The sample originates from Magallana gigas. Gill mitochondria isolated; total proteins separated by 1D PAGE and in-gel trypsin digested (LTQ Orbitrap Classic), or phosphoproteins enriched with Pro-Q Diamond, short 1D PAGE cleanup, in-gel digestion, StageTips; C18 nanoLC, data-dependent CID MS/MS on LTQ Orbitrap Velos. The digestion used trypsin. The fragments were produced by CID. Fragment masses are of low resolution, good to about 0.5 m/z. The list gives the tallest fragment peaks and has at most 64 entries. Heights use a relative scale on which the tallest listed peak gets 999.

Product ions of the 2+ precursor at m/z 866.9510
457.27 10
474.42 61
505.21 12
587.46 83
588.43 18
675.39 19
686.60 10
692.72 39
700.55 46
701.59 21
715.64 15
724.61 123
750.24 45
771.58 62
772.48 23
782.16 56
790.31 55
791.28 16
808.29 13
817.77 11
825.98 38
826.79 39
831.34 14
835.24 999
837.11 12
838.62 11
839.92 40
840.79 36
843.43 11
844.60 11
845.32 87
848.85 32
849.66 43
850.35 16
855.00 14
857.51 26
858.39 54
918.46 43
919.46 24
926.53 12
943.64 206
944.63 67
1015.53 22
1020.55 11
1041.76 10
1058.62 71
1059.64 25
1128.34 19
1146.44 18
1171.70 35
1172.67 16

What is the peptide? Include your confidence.
AVDM[Oxidation]ELDATAILGNKR [0.99]

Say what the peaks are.
474.42 -> y4; 587.46 -> y5 +L; 700.55 -> y6 +I; 771.58 -> y7 +A; 943.64 -> y9 +AT; 1058.62 -> y10 +D; 1171.70 -> y11 +L; 724.61 -> y13 2+ +M[Oxidation]E; 782.16 -> y14 2+ +D; 790.31 -> b7; 1015.53 -> b10-H2O; 588.43 -> y5 M+1; 701.59 -> y6 M+1; 791.28 -> b7 M+1; 944.63 -> y9 M+1; 1059.64 -> y10 M+1; 1172.67 -> y11 M+1

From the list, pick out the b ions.
b7.

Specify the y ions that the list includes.
y4, y5, y6, y7, y9, y10, y11, y13 and y14.

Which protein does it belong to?
Peroxiredoxin-5 (CGI_10027917, K1R7F8), residues 107 to 122.

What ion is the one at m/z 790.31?
The peak at m/z 790.31 belongs to b7, i.e. the first 7 residues (AVDMELD), charge 1+.